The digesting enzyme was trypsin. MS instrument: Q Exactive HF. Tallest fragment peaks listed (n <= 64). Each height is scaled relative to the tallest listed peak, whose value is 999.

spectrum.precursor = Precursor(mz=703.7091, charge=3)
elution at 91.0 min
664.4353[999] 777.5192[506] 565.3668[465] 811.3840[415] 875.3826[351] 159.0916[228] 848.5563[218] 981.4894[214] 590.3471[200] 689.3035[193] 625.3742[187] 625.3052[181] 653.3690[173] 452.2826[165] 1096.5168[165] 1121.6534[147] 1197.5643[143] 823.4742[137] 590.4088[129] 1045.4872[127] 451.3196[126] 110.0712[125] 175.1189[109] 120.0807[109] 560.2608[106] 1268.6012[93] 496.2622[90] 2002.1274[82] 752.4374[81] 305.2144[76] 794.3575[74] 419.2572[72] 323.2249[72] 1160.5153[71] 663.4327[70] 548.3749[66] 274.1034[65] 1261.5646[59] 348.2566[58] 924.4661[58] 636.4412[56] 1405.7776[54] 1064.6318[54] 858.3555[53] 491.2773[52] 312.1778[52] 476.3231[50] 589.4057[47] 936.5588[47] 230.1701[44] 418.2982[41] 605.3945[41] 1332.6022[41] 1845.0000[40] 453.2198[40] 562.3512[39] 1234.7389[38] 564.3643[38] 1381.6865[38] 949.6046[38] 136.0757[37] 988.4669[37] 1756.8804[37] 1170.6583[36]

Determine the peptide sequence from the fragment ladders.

Precursor m/z 703.7091 at 3+ works out to 2108.105 Da neutral mass.

Start at 19.018 (water plus a proton) and follow the y series from the C-terminus:
y1 175.1189: +156.1011 = R
y2 312.1778: +137.0589 = H
y4 560.2608: +248.0830 = possibly M(+15.99) + T
y5 689.3035: +129.0427 = E
y6 875.3826: +186.0791 = W
y7 988.4669: +113.0843 = L/I
y8 1045.4872: +57.0203 = G
y9 1160.5153: +115.0281 = D
y10 1261.5646: +101.0493 = T
y11 1332.6022: +71.0376 = A
Going from the last y ion to the whole peptide (MH+): 776.51 = an unassigned stretch

b series, reading in from the N-terminus, initial value a proton (1.007):
b1 452.2826: +451.2753 = F with the terminal +304.21
b2 565.3668: +113.0842 = L/I
b3 664.4353: +99.0685 = V
b4 777.5192: +113.0839 = L/I
b5 848.5563: +71.0371 = A
b6 949.6046: +101.0483 = T
b7 1064.6318: +115.0272 = D
b8 1121.6534: +57.0216 = G
b9 1234.7389: +113.0855 = L/I

Partial sequence: (+304.21)-FLVLATDGLWE[248.0830]HR. Read L as L or I.

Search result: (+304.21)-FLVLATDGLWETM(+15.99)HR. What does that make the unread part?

The gap of 248.0830 is TM(+15.99), calculated 248.083.
Total: 2108.105 Da calculated, 2108.105 Da from the precursor.

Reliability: 99%
Explained peaks: y1 at 175.1189; y2 at 312.1778; y4 at 560.2608; y5 at 689.3035; y6 at 875.3826; y7 at 988.4669; y8 at 1045.4872; y9 at 1160.5153; y10 at 1261.5646; y11 at 1332.6022; b1 at 452.2826; b2 at 565.3668; b3 at 664.4353; b4 at 777.5192; b5 at 848.5563; b6 at 949.6046; b7 at 1064.6318; b8 at 1121.6534; b9 at 1234.7389; y4-CH4SO at 496.2622; y5-CH4SO at 625.3052; y6-CH4SO at 811.3840; y6-NH3 at 858.3555; y7-CH4SO at 924.4661; y8-CH4SO at 981.4894; y9-CH4SO at 1096.5168; y10-CH4SO at 1197.5643; y11-CH4SO at 1268.6012; y12-CH4SO at 1381.6865; a3 at 636.4412; int(TDG) at 274.1034; immonium H at 110.0712; immonium F at 120.0807; immonium W at 159.0916; whole tag at 305.2144